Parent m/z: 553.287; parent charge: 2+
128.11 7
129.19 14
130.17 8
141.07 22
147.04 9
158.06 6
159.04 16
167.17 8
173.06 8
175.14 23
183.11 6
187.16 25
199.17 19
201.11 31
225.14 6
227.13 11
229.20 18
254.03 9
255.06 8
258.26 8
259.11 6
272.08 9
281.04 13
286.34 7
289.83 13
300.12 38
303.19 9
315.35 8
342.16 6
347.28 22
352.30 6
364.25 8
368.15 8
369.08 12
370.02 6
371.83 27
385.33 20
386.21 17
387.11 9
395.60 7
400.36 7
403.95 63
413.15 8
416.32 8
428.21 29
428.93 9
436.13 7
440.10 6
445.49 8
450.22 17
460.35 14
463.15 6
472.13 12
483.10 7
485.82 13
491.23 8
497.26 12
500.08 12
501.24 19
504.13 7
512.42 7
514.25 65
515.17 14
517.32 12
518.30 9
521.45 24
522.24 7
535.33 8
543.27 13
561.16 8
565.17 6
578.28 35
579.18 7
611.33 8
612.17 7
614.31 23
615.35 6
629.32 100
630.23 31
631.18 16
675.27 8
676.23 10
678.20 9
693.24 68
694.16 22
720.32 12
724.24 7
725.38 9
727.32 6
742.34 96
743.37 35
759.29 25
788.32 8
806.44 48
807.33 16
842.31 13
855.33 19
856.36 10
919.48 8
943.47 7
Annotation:
* 147.04 = y1
* 303.19 = y2
* 450.22 = y3
* 578.28 = y4
* 289.83 = y4^2
* 693.24 = y5
* 347.28 = y5^2
* 806.44 = y6
* 403.95 = y6^2
* 919.48 = y7
* 460.35 = y7^2
* 187.16 = b2
* 300.12 = b3
* 413.15 = b4
* 561.16 = y4-NH3
* 675.27 = y5-H2O
* 159.04 = a2
* 272.08 = a3
* 579.18 = y4+i
* 694.16 = y5+i
* 807.33 = y6+i
Rank 1: ADILDQM[Oxidation]RK
Probability correct: 99%
Modified residues: oxidation on M7; Formula: C45H80N14O16S; Protein: Aspartoacylase (Aspa, Q8R3P0); Position in protein: 188-196; Order not fixed by the main ion series: A1-D2

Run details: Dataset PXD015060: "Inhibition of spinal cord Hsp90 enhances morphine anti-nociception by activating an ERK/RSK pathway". In terms of species, the sample is from Mus musculus. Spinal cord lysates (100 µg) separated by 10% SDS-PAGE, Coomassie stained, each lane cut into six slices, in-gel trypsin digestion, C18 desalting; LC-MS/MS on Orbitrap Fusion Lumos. Experimental condition: material: spinal cord lysate; extract: SDS-PAGE gel slice, in-gel trypsin digest. Spectrometer: Orbitrap Fusion Lumos. Fragment m/z values are accurate only to about 0.5.